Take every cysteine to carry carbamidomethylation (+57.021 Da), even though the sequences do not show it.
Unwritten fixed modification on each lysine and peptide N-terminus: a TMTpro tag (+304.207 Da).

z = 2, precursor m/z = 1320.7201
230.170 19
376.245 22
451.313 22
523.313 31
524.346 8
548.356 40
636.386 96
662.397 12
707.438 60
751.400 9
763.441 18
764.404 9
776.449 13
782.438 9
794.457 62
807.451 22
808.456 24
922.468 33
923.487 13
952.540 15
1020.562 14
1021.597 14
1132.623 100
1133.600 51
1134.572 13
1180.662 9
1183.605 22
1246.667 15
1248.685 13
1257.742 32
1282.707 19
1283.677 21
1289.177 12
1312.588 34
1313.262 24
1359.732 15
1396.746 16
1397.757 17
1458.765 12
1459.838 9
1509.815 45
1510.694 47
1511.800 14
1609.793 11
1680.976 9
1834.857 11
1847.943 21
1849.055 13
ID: AFLASPEYVNLPINGNGKQ - 90%
PTMs: only the fixed ones
Theoretical neutral mass: 2639.4568 Da
Mass error: -11.8 ppm
Annotation: b1+ (376.245), b2+ (523.313), y3+ (636.386), b4+ (707.438), b5-H2O+ (776.449), b5+ (794.457), y5+ (807.451), b7+ (1020.562), b8+ (1183.605), b9+ (1282.707), b10+ (1396.746), b10+ M+1 (1397.757), b11+ (1509.815)

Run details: Species listed for the study: Homo sapiens and Bos taurus. Experimental condition: strain: Expi293; material: cell line tryptic peptides; treatment: Tris quench. Cleaved with trypsin. Instrument: Orbitrap Ascend (fragmentation by HCD).